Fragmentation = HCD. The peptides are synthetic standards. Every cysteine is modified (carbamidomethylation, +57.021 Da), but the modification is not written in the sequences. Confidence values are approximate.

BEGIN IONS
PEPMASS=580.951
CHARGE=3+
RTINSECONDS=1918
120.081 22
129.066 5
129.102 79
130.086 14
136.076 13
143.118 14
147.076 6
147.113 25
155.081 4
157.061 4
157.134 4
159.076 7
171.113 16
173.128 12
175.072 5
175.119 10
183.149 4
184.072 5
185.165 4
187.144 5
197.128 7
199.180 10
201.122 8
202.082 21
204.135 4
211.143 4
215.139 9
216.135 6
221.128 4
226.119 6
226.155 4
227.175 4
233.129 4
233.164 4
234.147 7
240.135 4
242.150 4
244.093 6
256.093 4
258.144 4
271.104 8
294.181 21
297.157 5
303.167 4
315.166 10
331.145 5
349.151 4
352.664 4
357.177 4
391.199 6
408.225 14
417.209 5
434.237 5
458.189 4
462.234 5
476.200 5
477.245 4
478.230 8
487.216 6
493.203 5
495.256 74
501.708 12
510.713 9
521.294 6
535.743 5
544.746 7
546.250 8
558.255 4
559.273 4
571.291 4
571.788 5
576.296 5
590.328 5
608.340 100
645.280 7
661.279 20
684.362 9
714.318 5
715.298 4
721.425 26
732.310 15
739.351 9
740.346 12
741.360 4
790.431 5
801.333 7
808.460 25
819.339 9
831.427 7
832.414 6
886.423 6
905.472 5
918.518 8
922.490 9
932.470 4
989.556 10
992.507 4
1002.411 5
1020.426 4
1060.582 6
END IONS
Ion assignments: imm. F at 120.08, y1-H2O+ at 129.10, y1-NH3+ at 130.09, a2+ at 147.08, y1+ at 147.11, b2-H2O+ at 157.06, AS internal at 159.08, SL-CO internal at 173.13, b2+ at 175.07, SN-H2O internal at 184.07, LI-CO internal at 199.18, SL internal at 201.12, SN internal at 202.08, SK internal at 216.14, LI internal at 227.18, NE internal at 244.09, y2+ at 294.18, NSL-H2O internal at 297.16, b3+ at 303.17, NSL internal at 315.17, b6++ at 331.15, SNF internal at 349.15, y3-NH3+ at 391.20, y3+ at 408.23, b4+ at 417.21, b9-H2O++ at 458.19, ISNF internal at 462.23, y4-H2O+ at 477.25, y4-NH3+ at 478.23, KNED internal at 487.22, y4+ at 495.26, b10-H2O++ at 501.71, b10++ at 510.71, b5+ at 546.25, b11-H2O++ at 558.26, y5-H2O+ at 590.33, y5+ at 608.34, b6+ at 661.28, b7-NH3+ at 715.30, y6+ at 721.43, b7+ at 732.31, b8-H2O+ at 801.33, y7+ at 808.46, b8+ at 819.34, y8-NH3+ at 905.47, y8+ at 922.49, y9-NH3+ at 992.51, b10-H2O+ at 1002.41, b10+ at 1020.43
Best candidate: SSKNEDASNSLISNFK [firm, 99%]
Formula: C72H117N21O29
Calculated mass: 1739.8326 Da
Observed mass: 1739.831 Da
Order not shown by the fragments: none